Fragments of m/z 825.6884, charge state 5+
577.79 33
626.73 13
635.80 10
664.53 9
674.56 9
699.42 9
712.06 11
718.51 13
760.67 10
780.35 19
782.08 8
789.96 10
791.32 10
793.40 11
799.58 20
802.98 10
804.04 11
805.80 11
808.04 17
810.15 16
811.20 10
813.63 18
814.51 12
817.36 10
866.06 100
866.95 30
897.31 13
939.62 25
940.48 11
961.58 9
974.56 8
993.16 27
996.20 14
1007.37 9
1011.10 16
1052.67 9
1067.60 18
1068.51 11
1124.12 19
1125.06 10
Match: [TMT6plex]-VAMFLTDSNNIK[TMT6plex]EVLLFPAMK[TMT6plex]PEDK[TMT6plex]K[TMT6plex]
P(correct): 90%
Modifications: a TMT 6/10/11-plex tag on the N-terminus, a TMT 6/10/11-plex tag on K12, a TMT 6/10/11-plex tag on K21, a TMT 6/10/11-plex tag on K25 and a TMT 6/10/11-plex tag on K26
Elemental formula: C175[13C]20H320N37[15N]5O49S2
Precursor error: +6.1 ppm
Matched intensity: 29%
Bonds covered: 4 of 25
Source protein: Lysine--tRNA ligase (KARS1, Q15046)
Position in protein: 554-579
Precursor neutral mass: 4123.406 Da
Order taken from the database: V1-E13, V14-L15, P18-K26
Identified fragments:
mz,ion
866.06,y9++
897.31,b12++ or y15+++
961.58,b13++
996.20,y11++
1011.10,b14++ or y18+++
1067.60,b15++
1124.12,b16++

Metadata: Sample origin: Homo sapiens. Conditions of this sample: material: cultured cells (cell lysate); medium: RPMI with 10% FBS. The protease here was trypsin. Acquired on Orbitrap Fusion Lumos with CID. Fragment masses are of low resolution, good to about 0.5 m/z.